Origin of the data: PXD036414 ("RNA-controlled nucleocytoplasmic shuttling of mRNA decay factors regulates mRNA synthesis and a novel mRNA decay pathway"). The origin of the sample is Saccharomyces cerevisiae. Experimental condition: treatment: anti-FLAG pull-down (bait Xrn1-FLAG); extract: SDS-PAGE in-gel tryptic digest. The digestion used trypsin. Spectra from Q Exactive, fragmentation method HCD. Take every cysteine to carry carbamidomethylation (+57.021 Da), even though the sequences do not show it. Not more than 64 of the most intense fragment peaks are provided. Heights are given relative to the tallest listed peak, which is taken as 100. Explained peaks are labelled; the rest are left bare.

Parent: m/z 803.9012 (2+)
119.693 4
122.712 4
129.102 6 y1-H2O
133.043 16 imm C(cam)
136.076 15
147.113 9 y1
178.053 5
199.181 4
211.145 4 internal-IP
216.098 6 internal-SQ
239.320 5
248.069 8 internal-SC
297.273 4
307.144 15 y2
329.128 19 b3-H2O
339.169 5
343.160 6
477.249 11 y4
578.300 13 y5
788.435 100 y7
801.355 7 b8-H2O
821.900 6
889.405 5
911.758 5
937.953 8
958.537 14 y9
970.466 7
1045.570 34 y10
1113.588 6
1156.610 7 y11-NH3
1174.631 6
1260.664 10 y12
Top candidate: VSCSQSGIPLTGLCK
Chance of being right: 99%
Modified residues: only the fixed ones; Calculated monoisotopic mass: 1605.7855 Da; Error: +1.5 ppm; Backbone bonds with an ion: 8 of 14; Protein match: DNA repair and recombination protein RDH54 (RDH54, P38086); Residues: 373-387; Neutral mass: 1605.788 Da; Order not shown by the fragments: V1-C3, S4-Q5, G7-I8, P9-L10, G12-L13